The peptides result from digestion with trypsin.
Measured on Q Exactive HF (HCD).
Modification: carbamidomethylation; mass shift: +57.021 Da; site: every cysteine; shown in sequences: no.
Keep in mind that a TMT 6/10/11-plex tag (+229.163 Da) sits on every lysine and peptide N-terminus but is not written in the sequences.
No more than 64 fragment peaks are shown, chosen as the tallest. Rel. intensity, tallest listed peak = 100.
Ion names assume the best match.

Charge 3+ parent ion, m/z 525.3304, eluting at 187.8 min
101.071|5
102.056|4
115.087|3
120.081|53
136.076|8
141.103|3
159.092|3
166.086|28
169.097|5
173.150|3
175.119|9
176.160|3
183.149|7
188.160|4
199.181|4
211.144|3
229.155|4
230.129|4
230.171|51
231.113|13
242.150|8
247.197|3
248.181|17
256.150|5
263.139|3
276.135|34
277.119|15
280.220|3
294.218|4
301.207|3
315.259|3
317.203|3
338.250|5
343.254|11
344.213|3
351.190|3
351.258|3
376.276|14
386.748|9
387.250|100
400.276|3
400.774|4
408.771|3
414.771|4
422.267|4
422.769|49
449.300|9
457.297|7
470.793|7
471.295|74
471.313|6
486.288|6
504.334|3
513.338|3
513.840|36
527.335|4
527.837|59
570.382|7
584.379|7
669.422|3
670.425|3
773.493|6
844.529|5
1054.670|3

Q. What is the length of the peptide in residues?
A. A total of 10 residues.

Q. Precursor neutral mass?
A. A neutral mass of 1572.969 Da follows from (m/z − 1.00728) × 3.

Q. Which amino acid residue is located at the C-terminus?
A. Phenylalanine, written F.

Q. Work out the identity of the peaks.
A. y1 +F at 166.086 | b1²⁺ +K at 294.218 | b3 +AD at 773.493 | b3²⁺ at 387.250 | b4 +A at 844.529 | b4²⁺ at 422.769 | b5²⁺ +P at 471.295 | b6 +I at 1054.670 | b6²⁺ at 527.837 | b7²⁺ +I at 584.379 | y2-H2O at 276.135 | y2-NH3 at 277.119 | int(AP-CO) at 141.103 | int(AP) at 169.097 | int(PI-CO) at 183.149 | int(PI) at 211.144 | int(IQ) at 242.150 | immonium Q at 101.071 | immonium F at 120.081 | whole tag at 230.171

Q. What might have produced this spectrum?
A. KADAPIIIQF (high)

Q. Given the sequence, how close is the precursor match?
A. Expected m/z 525.3288; deviation +3.1 ppm.

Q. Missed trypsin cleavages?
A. 1 missed: after K1.

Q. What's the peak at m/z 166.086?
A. For m/z 166.086, the assignment is y1: the last residue (F), charge 1+.

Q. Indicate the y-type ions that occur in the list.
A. y1.